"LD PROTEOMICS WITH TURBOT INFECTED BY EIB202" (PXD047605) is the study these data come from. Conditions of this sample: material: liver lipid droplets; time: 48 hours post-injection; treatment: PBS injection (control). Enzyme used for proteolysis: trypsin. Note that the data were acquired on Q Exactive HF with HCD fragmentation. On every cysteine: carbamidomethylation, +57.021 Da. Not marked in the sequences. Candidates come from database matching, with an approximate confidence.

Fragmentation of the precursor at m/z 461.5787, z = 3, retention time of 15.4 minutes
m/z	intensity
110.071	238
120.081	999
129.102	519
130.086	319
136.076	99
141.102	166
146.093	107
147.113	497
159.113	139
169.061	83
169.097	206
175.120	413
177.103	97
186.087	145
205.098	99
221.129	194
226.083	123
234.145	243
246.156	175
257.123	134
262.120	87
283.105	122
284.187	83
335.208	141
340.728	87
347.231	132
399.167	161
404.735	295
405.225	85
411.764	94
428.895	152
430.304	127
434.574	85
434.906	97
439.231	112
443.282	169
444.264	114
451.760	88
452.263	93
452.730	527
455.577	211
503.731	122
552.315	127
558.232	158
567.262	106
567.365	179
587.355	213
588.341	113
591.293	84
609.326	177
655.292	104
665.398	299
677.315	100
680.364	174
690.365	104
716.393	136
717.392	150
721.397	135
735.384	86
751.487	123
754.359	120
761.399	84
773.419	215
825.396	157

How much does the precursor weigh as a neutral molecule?
M = (m/z − 1.00728) × 3 = 1381.714 Da.

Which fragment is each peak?
110.07 = imm(H); 129.10 = y1-H2O; 130.09 = y1-NH3; 147.11 = y1; 169.06 = b2-NH3; 186.09 = b2; 257.12 = int NAA; 283.11 = b3-NH3; 284.19 = y5^2; 340.73 = y6^2; 411.76 = y8^2; 430.30 = y4; 455.58 = precursor-H2O^3; 503.73 = b10-H2O^2; 567.37 = y5; 751.49 = y7

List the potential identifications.
QGNM[Oxidation]NAALHAVLK
Estimated probability: 99%
Other contenders: nothing close

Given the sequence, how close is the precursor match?
Expected m/z 461.5785; deviation +0.5 ppm.

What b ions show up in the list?
b2.

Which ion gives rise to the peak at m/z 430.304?
m/z 430.304 is due to y4, that is, the last 4 residues (AVLK), charge 1+.